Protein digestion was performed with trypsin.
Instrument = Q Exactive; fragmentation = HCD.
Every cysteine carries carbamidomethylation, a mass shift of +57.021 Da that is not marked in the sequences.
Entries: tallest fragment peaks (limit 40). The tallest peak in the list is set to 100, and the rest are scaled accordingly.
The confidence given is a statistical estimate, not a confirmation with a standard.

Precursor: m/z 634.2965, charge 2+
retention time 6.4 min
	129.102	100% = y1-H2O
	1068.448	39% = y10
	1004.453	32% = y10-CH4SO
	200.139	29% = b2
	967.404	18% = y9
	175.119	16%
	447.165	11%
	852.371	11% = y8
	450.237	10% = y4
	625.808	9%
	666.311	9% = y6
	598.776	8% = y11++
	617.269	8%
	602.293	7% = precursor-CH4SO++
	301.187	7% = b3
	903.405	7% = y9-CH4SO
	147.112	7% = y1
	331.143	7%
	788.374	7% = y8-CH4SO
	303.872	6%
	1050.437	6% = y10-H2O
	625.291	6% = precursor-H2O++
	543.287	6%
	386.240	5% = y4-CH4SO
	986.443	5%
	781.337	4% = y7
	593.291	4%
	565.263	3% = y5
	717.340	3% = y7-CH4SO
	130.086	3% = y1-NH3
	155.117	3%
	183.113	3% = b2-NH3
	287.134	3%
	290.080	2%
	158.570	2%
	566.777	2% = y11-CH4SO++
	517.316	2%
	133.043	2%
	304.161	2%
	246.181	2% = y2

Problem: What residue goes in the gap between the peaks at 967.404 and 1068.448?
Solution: The gap is 101.044, which matches threonine (T), residue mass 101.048.

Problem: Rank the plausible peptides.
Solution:
1. AKTN[Deamidated]ADTDGM[Oxidation]VK - very high

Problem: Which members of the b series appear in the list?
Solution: b2 and b3.

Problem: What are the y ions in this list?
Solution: y1, y2, y4, y5, y6, y7, y8, y9, y10 and y11.

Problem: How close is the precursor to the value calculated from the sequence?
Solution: Compared with the calculated m/z (634.2954), the error amounts to +1.8 ppm.